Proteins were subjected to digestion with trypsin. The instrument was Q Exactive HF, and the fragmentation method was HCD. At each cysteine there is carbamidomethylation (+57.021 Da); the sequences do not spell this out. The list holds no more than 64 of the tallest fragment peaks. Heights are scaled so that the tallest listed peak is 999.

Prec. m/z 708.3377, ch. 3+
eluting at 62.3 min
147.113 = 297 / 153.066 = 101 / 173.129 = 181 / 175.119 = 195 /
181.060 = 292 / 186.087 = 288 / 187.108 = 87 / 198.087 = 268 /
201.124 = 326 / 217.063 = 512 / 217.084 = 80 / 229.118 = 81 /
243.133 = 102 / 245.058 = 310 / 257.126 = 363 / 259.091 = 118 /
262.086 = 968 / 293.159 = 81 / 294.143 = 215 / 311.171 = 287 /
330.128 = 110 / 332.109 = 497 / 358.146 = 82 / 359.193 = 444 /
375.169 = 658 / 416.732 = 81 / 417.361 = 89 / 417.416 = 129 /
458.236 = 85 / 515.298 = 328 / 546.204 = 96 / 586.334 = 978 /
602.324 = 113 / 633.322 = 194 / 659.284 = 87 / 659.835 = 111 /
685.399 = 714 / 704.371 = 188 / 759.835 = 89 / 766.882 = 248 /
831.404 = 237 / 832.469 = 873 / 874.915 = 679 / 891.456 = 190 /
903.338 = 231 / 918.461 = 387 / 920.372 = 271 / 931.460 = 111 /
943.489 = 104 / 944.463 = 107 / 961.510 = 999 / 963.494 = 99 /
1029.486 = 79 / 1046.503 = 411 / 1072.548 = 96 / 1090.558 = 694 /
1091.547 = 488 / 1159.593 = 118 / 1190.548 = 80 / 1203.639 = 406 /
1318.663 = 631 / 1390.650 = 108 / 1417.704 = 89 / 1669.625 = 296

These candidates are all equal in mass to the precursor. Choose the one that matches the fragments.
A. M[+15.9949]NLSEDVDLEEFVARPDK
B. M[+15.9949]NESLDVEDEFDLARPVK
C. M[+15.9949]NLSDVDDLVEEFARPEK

(A)
Matched b and y ions by option: 20 for A, 6 for B and 7 for C.

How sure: 0.99
Annotation: y(1) = 147.113 | int LS-CO = 173.129 | b(2)-CH4SO = 198.087 | int LS = 201.124 | int SE = 217.084 | int DL = 229.118 | int LE = 243.133 | b(2)-NH3 = 245.058 | int EE = 259.091 | b(2) = 262.086 | b(3)-CH4SO = 311.171 | int DVD = 330.128 | int SED = 332.109 | b(3)-NH3 = 358.146 | y(3) = 359.193 | b(3) = 375.169 | y(7)++ = 416.732 | y(4) = 515.298 | y(5) = 586.334 | y(10)++ = 602.324 | y(11)++ = 659.835 | y(6) = 685.399 | y(13)++ = 766.882 | y(14)++ = 831.404 | y(7) = 832.469 | y(15)++ = 874.915 | b(8)-NH3 = 903.338 | b(8) = 920.372 | y(16)++ = 931.460 | y(8)-H2O = 943.489 | y(8) = 961.510 | y(9)-H2O = 1072.548 | y(9) = 1090.558 | y(10) = 1203.639 | y(11) = 1318.663